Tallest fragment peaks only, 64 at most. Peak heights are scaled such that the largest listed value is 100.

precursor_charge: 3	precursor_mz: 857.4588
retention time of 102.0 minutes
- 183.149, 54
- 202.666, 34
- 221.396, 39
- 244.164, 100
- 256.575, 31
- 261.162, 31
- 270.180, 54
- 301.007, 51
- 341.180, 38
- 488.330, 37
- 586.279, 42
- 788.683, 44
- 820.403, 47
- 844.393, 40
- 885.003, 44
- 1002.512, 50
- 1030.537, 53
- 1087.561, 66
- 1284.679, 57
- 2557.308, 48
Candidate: LGVFVGDTVNVVSPVGPISAMGMVPK
Probability: 60%
Other possibilities: n/a
Precursor neutral mass: 2569.355 Da
Fragment assignments:
- 183.149, 54 (?)
- 202.666, 34 (?)
- 221.396, 39 (?)
- 244.164, 100 (y2)
- 256.575, 31 (?)
- 261.162, 31 (?)
- 270.180, 54 (b3)
- 301.007, 51 (?)
- 341.180, 38 (internal SPVG)
- 488.330, 37 (?)
- 586.279, 42 (?)
- 788.683, 44 (?)
- 820.403, 47 (y8)
- 844.393, 40 (?)
- 885.003, 44 (?)
- 1002.512, 50 (b10)
- 1030.537, 53 (y10)
- 1087.561, 66 (y11)
- 1284.679, 57 (?)
- 2557.308, 48 (?)

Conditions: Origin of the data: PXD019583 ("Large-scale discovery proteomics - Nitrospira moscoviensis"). Species of origin: Nitrospira moscoviensis. Sample details: run type: fraction series; strain: M-1; genome: NZ_CP011801.1; material: cells; medium: NOB mineral salts medium with nitrite; setting: membrane bioreactor, steady state; extract: soluble protein fraction, high pH reversed-phase fractionated; fraction: high pH fraction 2. The proteins underwent trypsin digestion. What were the spectra measured on? Q Exactive.